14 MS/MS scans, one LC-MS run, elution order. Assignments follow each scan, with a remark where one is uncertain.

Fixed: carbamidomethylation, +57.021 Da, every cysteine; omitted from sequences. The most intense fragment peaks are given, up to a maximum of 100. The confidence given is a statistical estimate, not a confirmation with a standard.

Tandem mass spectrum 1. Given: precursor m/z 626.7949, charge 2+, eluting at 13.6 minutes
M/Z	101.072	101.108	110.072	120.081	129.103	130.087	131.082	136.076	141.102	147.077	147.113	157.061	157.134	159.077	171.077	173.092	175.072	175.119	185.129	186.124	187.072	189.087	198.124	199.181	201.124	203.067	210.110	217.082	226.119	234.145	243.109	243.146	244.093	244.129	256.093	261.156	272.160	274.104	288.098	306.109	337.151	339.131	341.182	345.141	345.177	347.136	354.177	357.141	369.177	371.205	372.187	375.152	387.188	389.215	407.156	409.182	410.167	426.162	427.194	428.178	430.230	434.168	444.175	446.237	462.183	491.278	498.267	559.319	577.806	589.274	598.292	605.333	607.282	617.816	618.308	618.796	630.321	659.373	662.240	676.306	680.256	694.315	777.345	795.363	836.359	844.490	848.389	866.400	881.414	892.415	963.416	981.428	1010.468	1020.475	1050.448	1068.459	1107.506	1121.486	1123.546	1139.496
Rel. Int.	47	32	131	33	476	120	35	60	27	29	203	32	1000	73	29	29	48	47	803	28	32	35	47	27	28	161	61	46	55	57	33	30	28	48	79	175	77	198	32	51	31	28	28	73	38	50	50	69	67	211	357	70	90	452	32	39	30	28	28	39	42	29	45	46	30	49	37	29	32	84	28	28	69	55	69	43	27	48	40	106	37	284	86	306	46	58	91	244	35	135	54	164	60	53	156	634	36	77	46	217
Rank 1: IAFGSCNNQNK
Assignment confidence: more likely than not, 70%
Matched peaks:
101.072  immonium Q
101.108  immonium K
120.081  immonium F
129.103  y1-H2O
130.087  y1-NH3
147.113  y1
157.134  a2
185.129  b2
243.109  internal NQ
243.146  y2-H2O
244.129  y2-NH3
261.156  y2
371.205  b4-H2O
372.187  y3-NH3
389.215  b4
777.345  y6
1050.448  y9-H2O
1068.459  y9
1121.486  y10-H2O
1139.496  y10

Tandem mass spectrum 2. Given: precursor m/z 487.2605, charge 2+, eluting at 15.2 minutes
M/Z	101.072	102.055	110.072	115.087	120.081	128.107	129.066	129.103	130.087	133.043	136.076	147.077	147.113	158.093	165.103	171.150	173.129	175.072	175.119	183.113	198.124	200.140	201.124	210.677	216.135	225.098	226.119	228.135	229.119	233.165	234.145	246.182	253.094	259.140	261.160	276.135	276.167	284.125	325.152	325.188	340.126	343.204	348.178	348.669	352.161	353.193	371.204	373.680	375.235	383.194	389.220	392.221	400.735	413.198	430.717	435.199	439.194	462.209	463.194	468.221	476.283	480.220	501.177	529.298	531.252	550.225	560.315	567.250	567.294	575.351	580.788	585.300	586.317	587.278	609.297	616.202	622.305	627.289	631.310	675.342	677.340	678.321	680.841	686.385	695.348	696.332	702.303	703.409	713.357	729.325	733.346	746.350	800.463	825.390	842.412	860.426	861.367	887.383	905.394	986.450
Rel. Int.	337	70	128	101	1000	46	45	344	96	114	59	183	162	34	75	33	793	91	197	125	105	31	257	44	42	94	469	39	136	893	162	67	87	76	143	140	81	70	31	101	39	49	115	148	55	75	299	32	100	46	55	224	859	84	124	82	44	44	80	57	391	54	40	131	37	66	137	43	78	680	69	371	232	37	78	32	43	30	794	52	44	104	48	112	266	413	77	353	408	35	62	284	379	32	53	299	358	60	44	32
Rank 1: LFQVDHSK
Assignment confidence: highly likely, 90%
Mods: none
Intensity explained: 38%
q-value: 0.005
Matched peaks:
101.072  immonium Q
110.072  immonium H
120.081  immonium F
129.103  y1-H2O
130.087  y1-NH3
147.113  y1
216.135  y2-H2O
233.165  a2
234.145  y2
261.160  b2
340.126  internal DHS
348.178  y6-H2O++
348.669  y6-NH3++
352.161  internal VDH
353.193  y3-H2O
371.204  y3
389.220  b3
430.717  y7++
439.194  internal VDHS
468.221  y4-H2O
480.220  internal QVDH
567.294  y5-H2O
585.300  y5
695.348  y6-H2O
696.332  y6-NH3
713.357  y6
842.412  y7-H2O
860.426  y7

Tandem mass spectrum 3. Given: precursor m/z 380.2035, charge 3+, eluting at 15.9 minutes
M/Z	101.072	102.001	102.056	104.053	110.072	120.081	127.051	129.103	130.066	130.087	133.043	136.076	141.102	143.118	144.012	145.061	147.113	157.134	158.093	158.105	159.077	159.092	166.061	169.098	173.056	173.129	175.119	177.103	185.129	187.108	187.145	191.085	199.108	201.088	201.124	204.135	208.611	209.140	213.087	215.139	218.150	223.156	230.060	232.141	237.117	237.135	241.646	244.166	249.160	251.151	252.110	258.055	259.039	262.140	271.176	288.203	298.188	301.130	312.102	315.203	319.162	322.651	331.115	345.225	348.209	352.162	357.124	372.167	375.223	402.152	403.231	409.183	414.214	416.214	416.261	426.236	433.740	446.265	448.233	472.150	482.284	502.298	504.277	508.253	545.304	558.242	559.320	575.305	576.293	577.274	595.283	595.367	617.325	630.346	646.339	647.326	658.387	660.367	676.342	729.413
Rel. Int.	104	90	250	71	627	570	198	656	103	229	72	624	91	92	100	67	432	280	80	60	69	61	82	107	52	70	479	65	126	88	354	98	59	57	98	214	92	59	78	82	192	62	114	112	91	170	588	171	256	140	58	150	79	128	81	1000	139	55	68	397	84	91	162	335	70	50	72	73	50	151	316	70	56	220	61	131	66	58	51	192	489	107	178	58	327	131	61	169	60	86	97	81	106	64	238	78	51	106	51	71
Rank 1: unidentified

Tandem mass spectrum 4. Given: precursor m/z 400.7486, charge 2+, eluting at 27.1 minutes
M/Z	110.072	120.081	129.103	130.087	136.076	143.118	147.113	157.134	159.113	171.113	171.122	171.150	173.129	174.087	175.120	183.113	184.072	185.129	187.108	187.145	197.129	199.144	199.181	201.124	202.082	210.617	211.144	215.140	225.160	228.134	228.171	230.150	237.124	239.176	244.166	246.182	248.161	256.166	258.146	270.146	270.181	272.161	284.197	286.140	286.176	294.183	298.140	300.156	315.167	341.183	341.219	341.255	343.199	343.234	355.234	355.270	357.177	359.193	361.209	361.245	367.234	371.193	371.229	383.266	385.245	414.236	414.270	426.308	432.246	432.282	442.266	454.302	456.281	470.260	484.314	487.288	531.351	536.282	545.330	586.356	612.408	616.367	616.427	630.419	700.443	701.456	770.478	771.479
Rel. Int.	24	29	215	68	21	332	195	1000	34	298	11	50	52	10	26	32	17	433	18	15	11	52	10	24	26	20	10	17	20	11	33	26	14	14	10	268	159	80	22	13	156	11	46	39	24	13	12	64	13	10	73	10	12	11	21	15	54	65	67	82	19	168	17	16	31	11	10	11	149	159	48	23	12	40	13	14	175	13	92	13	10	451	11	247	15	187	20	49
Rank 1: AIAIADVK
Assignment confidence: highly likely, 95%
Mods: none
Intensity explained: 51%
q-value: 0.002
Matched peaks:
129.103  y1-H2O
130.087  y1-NH3
147.113  y1
157.134  a2
185.129  b2
228.171  a3
246.182  y2
256.166  b3
286.140  internal ADV
300.156  internal IAD
343.199  y3-H2O
361.209  y3
371.193  internal AIAD
414.236  y4-H2O
432.246  y4
545.330  y5
616.367  y6

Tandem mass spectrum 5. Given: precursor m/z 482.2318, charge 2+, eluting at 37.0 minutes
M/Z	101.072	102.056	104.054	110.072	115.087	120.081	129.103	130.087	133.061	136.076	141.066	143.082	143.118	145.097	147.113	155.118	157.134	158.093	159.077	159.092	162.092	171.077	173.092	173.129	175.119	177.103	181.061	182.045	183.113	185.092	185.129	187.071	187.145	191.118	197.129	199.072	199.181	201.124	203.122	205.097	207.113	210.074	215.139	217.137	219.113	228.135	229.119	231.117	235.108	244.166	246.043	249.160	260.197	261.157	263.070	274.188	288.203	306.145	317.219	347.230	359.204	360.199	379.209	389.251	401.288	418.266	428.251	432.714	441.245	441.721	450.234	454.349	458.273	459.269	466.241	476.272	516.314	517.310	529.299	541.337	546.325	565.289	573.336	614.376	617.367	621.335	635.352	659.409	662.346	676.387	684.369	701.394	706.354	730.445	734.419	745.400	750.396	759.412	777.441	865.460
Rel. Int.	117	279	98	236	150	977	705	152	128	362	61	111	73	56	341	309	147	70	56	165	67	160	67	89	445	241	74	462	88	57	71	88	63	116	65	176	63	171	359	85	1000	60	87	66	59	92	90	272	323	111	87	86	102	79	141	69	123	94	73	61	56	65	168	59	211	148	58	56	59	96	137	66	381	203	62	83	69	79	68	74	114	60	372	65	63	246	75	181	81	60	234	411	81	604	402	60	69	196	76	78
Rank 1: unassigned

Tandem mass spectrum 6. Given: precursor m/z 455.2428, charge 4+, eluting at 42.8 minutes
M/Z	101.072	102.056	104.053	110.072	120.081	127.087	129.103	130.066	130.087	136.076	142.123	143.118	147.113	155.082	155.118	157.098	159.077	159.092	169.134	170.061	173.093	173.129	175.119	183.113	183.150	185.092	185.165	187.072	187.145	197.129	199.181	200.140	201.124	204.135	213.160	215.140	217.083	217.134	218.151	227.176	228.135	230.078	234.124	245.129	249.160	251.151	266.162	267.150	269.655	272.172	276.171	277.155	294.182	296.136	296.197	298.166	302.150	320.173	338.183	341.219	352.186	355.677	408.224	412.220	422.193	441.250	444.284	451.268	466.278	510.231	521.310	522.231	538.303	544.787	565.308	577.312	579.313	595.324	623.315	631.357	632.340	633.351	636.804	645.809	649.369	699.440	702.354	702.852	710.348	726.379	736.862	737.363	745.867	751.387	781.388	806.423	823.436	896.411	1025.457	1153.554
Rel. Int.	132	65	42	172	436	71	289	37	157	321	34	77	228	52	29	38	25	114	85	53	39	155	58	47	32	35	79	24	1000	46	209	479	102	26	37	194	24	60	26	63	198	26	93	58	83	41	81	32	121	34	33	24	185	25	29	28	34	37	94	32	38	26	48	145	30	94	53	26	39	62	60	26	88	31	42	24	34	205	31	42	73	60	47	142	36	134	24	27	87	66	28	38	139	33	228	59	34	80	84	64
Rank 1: no reliable match

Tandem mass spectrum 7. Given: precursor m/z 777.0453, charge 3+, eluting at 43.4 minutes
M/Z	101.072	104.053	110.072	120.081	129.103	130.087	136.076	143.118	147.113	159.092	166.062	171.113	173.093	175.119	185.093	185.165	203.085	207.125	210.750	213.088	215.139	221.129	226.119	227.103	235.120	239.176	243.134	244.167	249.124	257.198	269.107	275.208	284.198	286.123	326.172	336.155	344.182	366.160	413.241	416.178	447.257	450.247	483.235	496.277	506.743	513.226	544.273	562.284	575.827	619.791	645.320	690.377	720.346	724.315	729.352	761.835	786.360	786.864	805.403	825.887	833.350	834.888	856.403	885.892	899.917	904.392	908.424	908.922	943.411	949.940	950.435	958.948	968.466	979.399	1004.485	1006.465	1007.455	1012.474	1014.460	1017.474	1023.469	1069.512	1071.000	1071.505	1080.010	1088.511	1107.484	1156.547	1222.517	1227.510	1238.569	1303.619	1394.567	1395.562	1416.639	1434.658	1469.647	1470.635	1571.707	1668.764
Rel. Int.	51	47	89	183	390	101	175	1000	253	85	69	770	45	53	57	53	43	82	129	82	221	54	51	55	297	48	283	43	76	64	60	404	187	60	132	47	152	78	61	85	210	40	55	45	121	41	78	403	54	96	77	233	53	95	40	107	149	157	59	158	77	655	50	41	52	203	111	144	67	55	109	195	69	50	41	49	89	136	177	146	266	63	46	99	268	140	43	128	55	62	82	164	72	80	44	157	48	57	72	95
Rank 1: none found

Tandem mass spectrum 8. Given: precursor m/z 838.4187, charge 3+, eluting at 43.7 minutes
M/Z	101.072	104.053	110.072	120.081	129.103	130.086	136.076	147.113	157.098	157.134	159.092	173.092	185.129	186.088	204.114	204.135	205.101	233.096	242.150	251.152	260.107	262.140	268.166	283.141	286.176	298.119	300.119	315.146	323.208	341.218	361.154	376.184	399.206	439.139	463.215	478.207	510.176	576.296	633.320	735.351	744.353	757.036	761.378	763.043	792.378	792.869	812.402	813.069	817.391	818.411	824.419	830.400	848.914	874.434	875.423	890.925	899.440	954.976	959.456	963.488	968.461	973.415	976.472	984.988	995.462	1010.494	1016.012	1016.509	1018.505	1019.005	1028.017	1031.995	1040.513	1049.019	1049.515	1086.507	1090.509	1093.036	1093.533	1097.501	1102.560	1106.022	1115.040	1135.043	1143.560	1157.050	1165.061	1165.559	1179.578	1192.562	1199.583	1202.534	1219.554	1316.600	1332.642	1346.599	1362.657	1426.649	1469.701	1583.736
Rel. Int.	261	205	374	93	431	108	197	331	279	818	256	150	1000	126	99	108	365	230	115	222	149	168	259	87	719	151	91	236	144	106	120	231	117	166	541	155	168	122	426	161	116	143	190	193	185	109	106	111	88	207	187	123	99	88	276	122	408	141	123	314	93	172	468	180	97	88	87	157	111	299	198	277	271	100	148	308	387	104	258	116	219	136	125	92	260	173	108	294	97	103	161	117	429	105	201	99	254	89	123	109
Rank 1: no peptide assigned

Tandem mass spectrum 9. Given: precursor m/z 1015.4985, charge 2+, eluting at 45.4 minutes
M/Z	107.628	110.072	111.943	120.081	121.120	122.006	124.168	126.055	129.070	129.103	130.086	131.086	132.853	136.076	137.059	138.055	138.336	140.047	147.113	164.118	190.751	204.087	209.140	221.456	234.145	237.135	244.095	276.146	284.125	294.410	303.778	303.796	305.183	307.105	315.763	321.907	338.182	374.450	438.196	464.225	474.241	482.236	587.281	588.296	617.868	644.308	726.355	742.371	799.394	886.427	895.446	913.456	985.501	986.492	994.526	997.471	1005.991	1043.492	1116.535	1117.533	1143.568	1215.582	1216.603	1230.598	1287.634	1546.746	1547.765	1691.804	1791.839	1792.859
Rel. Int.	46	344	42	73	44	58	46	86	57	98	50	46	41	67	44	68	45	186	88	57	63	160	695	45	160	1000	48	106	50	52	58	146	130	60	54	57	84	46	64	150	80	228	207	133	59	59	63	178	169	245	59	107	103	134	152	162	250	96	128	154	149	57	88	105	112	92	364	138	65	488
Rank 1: no reliable match

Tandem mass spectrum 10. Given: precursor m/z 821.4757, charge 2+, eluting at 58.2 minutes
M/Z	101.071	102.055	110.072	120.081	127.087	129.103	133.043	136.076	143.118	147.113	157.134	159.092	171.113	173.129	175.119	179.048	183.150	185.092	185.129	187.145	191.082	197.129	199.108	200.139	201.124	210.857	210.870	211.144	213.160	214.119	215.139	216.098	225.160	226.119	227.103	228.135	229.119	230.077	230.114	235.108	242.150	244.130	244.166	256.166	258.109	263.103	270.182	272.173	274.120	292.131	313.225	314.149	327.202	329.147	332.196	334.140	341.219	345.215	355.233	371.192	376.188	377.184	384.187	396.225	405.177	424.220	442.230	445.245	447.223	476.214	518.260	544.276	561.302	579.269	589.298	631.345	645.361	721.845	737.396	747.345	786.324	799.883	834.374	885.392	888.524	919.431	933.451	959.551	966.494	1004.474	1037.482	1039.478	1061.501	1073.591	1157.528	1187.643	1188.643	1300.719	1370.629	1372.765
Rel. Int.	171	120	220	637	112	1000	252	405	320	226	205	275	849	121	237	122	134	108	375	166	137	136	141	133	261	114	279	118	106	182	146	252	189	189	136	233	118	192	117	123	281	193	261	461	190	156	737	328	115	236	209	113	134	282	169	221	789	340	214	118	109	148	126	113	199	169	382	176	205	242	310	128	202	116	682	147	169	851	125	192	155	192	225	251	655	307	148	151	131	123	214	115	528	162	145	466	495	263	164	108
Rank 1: unknown

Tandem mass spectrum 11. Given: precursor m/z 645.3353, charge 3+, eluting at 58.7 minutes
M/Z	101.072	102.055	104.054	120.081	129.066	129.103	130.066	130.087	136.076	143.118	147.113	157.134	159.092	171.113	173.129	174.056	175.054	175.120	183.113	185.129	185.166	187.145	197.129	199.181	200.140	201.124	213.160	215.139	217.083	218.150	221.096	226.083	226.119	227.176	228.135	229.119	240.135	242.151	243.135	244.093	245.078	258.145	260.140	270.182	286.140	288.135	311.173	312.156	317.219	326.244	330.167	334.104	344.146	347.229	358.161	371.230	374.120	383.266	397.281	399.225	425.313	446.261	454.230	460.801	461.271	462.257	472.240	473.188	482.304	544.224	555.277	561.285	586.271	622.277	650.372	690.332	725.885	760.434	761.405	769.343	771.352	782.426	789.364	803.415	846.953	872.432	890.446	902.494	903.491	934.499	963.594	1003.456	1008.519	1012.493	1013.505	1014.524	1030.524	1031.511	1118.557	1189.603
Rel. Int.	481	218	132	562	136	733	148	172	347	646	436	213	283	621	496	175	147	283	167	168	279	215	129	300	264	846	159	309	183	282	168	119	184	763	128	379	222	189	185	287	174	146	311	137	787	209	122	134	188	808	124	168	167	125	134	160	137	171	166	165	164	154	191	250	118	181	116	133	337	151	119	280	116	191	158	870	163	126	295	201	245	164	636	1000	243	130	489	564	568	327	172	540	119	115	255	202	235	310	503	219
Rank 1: unidentified

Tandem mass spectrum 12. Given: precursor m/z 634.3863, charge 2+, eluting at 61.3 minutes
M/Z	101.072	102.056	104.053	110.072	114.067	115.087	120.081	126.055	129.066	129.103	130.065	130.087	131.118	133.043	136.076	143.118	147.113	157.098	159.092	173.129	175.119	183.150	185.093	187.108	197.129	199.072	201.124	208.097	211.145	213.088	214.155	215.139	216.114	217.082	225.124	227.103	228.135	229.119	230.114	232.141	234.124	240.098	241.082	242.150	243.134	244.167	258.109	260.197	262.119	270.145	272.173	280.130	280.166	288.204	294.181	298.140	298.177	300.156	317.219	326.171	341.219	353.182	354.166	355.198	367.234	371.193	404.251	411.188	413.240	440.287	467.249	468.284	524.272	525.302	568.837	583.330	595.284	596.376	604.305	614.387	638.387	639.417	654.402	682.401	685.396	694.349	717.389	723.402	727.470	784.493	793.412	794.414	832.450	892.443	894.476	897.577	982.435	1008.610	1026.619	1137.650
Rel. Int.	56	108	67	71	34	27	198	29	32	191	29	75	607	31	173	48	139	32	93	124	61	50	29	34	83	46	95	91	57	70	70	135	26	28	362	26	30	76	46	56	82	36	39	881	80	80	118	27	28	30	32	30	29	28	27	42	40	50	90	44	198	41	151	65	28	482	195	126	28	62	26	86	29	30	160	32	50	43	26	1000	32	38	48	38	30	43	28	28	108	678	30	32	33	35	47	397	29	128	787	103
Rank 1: none found

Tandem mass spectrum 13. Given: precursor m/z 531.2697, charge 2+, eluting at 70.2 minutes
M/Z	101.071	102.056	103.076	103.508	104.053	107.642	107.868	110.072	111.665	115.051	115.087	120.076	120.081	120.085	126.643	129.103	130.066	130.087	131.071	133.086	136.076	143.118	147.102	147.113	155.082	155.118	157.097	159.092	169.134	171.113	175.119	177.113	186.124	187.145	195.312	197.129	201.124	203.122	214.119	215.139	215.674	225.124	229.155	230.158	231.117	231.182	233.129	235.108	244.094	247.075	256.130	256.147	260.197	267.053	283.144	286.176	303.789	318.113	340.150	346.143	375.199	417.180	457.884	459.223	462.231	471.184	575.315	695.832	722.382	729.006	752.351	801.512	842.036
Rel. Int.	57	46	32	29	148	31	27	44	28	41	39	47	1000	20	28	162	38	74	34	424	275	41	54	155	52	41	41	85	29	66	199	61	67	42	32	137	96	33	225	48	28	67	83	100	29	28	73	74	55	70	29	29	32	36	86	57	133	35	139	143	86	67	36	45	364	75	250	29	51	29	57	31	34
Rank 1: [Gln->pyro-Glu]-QIDFLSAER
Assignment confidence: more likely than not, 75%
Matched peaks:
101.071  immonium Q
102.056  immonium E
120.081  immonium F
175.119  y1
197.129  a2
225.124  b2
340.150  b3
375.199  y3
462.231  y4
575.315  y5
722.382  y6

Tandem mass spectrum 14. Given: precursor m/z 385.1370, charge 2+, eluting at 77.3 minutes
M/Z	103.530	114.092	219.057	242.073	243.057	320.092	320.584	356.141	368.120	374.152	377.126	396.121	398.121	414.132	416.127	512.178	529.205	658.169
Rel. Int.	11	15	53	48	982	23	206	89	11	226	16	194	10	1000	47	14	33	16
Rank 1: not identified

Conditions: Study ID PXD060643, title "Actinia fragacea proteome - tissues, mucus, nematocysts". The sample derives from Actinia fragacea. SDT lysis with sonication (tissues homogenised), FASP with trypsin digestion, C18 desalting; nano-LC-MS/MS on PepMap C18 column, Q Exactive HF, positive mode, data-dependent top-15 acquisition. Conditions of this sample: extract: SDT buffer protein extract, trypsin digest. Digestion: trypsin. Acquisition: HCD on Q Exactive HF.